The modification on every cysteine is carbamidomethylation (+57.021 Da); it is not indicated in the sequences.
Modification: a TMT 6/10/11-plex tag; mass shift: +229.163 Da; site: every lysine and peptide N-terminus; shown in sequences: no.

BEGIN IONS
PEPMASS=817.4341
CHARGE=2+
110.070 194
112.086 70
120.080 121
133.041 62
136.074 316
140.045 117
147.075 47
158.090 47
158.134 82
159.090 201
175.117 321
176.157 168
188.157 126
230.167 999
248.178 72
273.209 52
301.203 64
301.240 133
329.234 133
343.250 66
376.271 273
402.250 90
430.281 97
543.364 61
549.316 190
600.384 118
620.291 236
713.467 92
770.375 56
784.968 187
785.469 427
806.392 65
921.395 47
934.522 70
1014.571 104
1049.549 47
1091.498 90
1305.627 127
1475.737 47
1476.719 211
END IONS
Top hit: VTLGIWDTAGSER (prob. 99%)
Modified residues: only the fixed ones; Molecular formula: C69[13C]4H117N18[15N]O23; Precursor mass error: -8.4 ppm; Explained intensity: 48%; Bond coverage: 7 of 12; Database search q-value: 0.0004; Order not fixed by the main ion series: W6-D7, T8-E12
Explained peaks:
175.117 y1
620.291 y6
921.395 y8
1091.498 y10
1305.627 y12
329.234 b1
430.281 b2
543.364 b3
600.384 b4
713.467 b5
1014.571 b7
158.090 y1-NH3
301.240 a1
112.086 immonium R-NH3
159.090 immonium W
230.167 tag ion

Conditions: The sample under study is from Nematostella vectensis. Sample conditions: material: decellularized mesoglea (extracellular matrix). Proteolysis was carried out with trypsin. The spectra were recorded on Q Exactive.